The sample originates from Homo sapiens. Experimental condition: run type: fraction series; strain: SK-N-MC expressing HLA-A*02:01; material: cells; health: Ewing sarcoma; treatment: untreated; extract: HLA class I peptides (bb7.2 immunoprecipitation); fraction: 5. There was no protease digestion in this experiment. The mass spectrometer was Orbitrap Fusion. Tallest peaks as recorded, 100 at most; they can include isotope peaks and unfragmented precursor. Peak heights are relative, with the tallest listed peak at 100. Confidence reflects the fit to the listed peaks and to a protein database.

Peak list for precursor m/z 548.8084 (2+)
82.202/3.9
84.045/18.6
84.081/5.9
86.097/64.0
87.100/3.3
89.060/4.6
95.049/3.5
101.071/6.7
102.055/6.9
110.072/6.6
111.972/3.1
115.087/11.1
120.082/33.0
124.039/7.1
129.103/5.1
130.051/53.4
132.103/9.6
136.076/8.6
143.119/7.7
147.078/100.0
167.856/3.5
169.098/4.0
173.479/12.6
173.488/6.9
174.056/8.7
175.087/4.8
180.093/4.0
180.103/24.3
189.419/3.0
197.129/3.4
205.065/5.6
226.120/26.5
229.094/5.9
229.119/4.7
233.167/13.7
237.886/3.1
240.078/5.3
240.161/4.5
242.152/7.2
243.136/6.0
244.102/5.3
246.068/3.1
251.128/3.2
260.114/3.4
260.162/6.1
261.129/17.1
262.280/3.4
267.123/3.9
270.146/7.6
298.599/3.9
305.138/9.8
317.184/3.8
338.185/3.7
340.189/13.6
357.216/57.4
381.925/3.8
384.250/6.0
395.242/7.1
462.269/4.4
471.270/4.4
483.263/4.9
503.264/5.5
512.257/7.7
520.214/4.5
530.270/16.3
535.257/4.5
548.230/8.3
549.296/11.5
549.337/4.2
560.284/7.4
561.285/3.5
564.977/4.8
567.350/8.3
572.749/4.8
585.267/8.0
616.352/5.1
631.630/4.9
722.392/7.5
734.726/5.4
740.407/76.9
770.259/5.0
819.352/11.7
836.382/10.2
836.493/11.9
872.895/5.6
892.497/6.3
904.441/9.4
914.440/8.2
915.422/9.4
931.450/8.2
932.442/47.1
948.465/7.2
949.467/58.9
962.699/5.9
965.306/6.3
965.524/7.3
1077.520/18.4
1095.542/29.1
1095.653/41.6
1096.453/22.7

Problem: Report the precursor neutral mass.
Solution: The calculation (m/z − 1.00728) × 2 returns 1095.602 Da.

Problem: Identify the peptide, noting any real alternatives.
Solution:
  IM(+15.99)PATPLPQI	99%

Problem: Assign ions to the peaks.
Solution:
740.407 → b7
86.097 → immonium L/I
357.216 → y3
84.045 → immonium Q-NH3
261.129 → b2
530.270 → b5
340.189 → y3-NH3
836.493 → y8
132.103 → y1
567.350 → y5
512.257 → b5-H2O
270.146 → internal-PAT
722.392 → b7-H2O
965.524 → b9
242.152 → y2-H2O
101.071 → immonium Q
260.162 → y2
243.136 → y2-NH3
197.129 → b2-CH4SO
87.100 → immonium L/I isotope

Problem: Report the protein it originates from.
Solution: Protein lin-54 homolog (LIN54, Q6MZP7), residues 437 to 446.

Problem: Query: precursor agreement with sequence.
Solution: Taking 548.8072 as the calculated m/z, the error equals +2.2 ppm.